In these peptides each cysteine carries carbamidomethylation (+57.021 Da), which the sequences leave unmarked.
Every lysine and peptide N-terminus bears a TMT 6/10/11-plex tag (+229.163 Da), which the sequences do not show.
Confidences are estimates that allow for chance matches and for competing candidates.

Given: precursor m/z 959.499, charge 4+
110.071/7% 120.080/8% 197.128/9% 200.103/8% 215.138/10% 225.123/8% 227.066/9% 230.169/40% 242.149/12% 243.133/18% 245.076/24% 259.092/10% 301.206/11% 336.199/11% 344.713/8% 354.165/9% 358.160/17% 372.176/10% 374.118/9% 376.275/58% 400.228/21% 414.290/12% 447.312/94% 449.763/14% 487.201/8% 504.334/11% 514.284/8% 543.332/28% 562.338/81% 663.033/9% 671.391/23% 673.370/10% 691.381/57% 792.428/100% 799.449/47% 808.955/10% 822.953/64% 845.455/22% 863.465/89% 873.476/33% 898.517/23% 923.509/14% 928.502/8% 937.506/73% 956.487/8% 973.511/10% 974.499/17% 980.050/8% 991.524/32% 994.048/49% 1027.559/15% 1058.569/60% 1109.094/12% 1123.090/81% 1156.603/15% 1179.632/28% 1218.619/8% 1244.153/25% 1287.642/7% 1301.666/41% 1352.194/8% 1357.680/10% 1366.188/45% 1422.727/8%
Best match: ALEQQVEEMKTQLEELEDELQATEDAK
Confidence in the match: confident, 99%
Elemental formula: C155[13C]12H275N36[15N]3O60S
Explained intensity: 89%
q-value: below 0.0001
From protein: Myosin-9 (Myh9, Q8VDD5)
Position in protein: 1529-1555
Neutral mass: 3833.967 Da
Stretches of unproven order: none
Peak identities: 792.428 [y5] | 447.312 [y2] | 863.465 [y6] | 562.338 [y3] | 1123.090 [b15++] | 937.506 [b12++] | 822.953 [b10++] | 1058.569 [b14++] | 376.275 [y1] | 691.381 [y4] | 994.048 [b13++] | 799.449 [b5] | 1366.188 [b19++] | 1301.666 [b18++] | 230.169 [intact tag] | 873.476 [b11++] | 991.524 [y7] | 1179.632 [b16++] | 543.332 [b3] | 1244.153 [b17++] | 245.076 [int. ED] | 898.517 [b6] | 671.391 [b4] | 845.455 [y6-H2O] | 243.133 [int. LE] | 974.499 [y7-NH3] | 358.160 [int. VEE] | 1027.559 [b7] | 1156.603 [b8] | 414.290 [b2] | 242.149 [int. QL] | 301.206 [b1] | 259.092 [int. EE] | 372.176 [int. LEE] | 673.370 [y4-H2O] | 215.138 [int. LE-CO] | 1357.680 [b19-NH3++] | 973.511 [y7-H2O] | 374.118 [int. EDE] | 227.066 [int. ED-H2O] | 354.165 [int. LEE-H2O] | 487.201 [int. ELED] | 200.103 [int. QA] | 1422.727 [b20++] | 225.123 [int. LE-H2O] | 928.502 [b12-H2O++] | 1287.642 [b9]

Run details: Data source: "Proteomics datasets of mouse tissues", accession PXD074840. Sampled organism(s): Mus musculus. Conditions of this sample: strain: C57BL/6N; sex: male and female mixed in TMT set. Peptides were produced with trypsin as the protease. Precursors were fragmented using HCD; instrument: Orbitrap Exploris 240.